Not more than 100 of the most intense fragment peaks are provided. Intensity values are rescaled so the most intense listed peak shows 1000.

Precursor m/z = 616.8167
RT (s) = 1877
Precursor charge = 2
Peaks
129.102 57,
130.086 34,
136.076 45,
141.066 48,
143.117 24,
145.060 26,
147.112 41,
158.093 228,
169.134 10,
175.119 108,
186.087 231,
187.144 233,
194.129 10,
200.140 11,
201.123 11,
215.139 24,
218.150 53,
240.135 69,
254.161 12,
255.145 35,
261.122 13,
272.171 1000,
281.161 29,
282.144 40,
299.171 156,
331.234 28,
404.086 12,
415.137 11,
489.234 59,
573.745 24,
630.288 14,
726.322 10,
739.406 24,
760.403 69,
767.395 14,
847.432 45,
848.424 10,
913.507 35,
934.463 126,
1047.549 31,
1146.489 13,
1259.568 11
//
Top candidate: NAISSPYIDPR (prob. 99%)
Modifications: none | Chemical formula: C54H85N15O18 | Mass error: -0.7 ppm | Share of listed intensity explained: 73% | Bond coverage: 6 of 10 | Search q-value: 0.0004
Ion assignments:
Imm-Y 136.08
a2 158.09
y1 175.12
b2 186.09
int. IS 201.12
y2-H2O 254.16
y2-NH3 255.15
int. PY 261.12
y2 272.17
b3-H2O 281.16
b3-NH3 282.14
b3 299.17
int. PYID 489.23
y6 760.40
y7 847.43
y8 934.46
y9 1047.55

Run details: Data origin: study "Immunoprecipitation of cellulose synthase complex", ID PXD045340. In terms of species, the sample is from Arabidopsis thaliana. The sample: material: seedlings; genotype: expressing LTi6b-GFP; treatment: control bait LTi6b-GFP; time: 10 days old; extract: GFP-Trap immunoprecipitation, on-bead trypsin digest. Proteins were proteolysed with trypsin. Acquisition details: instrument Q Exactive, fragmentation HCD.